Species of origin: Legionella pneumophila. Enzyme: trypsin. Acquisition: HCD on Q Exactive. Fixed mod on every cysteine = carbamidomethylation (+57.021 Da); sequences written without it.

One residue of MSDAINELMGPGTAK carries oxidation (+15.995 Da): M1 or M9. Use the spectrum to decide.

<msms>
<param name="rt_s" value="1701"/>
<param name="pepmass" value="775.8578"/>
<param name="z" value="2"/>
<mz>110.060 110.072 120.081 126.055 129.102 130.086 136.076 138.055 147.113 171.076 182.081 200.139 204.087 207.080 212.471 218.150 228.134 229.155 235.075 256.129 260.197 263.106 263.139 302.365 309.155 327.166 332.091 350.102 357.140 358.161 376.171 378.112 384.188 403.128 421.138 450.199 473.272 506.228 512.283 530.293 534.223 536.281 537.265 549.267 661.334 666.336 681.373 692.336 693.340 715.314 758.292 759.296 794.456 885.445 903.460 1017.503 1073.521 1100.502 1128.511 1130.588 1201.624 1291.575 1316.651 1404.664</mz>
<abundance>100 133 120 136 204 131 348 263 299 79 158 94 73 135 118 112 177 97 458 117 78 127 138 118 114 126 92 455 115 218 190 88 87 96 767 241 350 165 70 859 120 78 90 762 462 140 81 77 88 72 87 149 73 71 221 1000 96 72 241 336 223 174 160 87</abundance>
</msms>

M[+15.9949]SDAINELMGPGTAK, with M1 as the site. Localization to M1 is in line with b4 at 421.138, y7 at 661.334 and y10 at 1017.503; localization to M9 is not.

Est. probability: 0.90
Explained peaks: 147.113 is y1, 218.150 is y2, 473.272 is y5, 530.293 is y6, 661.334 is y7, 903.460 is y9, 1017.503 is y10, 1130.588 is y11, 1201.624 is y12, 1316.651 is y13, 235.075 is b2, 350.102 is b3, 421.138 is b4, 534.223 is b5, 129.102 is y1-H2O, 130.086 is y1-NH3, 200.139 is y2-H2O, 512.283 is y6-H2O, 885.445 is y9-H2O, 693.340 is y14-H2O²⁺, 171.076 is b2-CH4SO, 332.091 is b3-H2O, 357.140 is b4-CH4SO, 403.128 is b4-H2O, 759.296 is b7-H2O, 207.080 is a2, 506.228 is a5, 228.134 is internal-IN, 256.129 is internal-PGT, 327.166 is internal-PGTA